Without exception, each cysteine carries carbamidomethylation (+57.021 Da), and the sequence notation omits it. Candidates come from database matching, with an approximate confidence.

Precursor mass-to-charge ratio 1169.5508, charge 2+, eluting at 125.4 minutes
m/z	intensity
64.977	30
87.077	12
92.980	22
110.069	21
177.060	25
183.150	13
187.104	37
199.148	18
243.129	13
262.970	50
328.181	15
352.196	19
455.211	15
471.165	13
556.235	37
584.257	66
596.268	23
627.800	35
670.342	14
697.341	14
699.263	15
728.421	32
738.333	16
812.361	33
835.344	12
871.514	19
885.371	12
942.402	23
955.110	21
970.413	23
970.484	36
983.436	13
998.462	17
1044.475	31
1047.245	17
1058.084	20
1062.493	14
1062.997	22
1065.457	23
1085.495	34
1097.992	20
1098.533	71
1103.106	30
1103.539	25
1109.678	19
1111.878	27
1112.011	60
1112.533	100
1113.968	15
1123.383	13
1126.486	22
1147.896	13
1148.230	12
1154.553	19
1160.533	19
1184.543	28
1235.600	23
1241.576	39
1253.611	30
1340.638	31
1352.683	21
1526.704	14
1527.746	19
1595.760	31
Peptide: LPEDEIDSVVGVVENFEDHVP (0.98)
Modified residues: none; Formula: C103H156N24O38; Organism: Haloferax mediterranei; Observed mass: 2337.087 Da; Order not fixed by the main ion series: L1-D4, S8-V9, E14-N15, E17-D18
Fragment annotation:
110.069  H immonium
183.150  a2
352.196  y3
455.211  b4
584.257  b5
596.268  y5
697.341  b6
812.361  b7
998.462  b9
1062.493  b19 2+
1062.997  b19 2+ M+1
1085.495  y9
1112.011  b20 2+
1154.553  b11
1160.533  parent-H2O 2+
1184.543  y10
1235.600  b12-H2O
1241.576  y11
1253.611  b12
1340.638  y12
1352.683  b13
1595.760  b15

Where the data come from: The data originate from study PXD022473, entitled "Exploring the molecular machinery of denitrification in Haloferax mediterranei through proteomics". The sample comes from Haloferax mediterranei ATCC 33500. The sample: strain: R-4 (ATCC 33500); material: membrane fraction (detergent micelles); genotype: wild type; treatment: anaerobic with 50 mM nitrate (denitrifying); time: 6 days anaerobic incubation; medium: 20% salt water with 0.5% yeast extract; extract: Triton X-100 solubilised membrane proteins; method: reversed-phase peptide LC, positive ESI QTOF, Auto MS/MS. The digest was prepared with trypsin. Fragmented by CID.